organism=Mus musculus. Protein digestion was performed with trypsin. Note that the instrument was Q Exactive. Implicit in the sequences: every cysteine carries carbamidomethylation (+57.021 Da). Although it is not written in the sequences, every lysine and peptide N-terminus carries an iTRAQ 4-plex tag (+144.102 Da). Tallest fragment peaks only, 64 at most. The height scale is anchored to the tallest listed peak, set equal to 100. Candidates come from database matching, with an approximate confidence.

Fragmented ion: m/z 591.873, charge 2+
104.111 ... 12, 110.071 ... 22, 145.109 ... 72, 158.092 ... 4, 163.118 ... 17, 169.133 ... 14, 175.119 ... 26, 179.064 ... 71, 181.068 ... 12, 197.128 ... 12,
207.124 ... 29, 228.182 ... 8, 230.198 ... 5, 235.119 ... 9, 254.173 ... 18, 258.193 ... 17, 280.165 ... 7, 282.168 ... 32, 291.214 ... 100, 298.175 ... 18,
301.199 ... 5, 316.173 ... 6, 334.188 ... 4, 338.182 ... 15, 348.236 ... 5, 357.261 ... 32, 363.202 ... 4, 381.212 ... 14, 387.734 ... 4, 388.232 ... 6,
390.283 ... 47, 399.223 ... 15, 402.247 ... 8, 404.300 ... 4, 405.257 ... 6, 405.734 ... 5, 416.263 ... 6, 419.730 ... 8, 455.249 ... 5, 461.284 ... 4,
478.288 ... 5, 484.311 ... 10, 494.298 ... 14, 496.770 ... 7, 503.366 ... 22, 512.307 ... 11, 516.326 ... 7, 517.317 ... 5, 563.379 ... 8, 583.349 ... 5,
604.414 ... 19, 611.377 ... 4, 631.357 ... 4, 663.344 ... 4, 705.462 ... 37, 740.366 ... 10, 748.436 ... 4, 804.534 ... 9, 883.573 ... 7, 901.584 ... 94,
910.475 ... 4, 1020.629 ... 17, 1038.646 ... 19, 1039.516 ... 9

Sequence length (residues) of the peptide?
8 amino acid residues.

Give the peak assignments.
y1 at 291.21, y2 at 390.28, y3 at 503.37, y4 at 604.41, y5 at 705.46, y6 at 804.53, y7 at 901.58, b1 at 282.17, b3 at 478.29, y7-H2O at 883.57, b6-H2O++ at 388.23, a1 at 254.17, int. PVT-H2O at 280.17, int. PVT at 298.18, int. PVTT at 399.22, int. PVTTL at 512.31, int. PVTTLV at 611.38, imm. H at 110.07, cleaved tag at 145.11

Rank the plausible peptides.
  HPVTTLVK 0.99

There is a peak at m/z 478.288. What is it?
You are looking at b3 at m/z 478.288, which corresponds to the first 3 residues (HPV), charge 1+.

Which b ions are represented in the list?
b1 and b3.

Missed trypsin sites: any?
Missed sites: 0.

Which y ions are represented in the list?
y1, y2, y3, y4, y5, y6 and y7.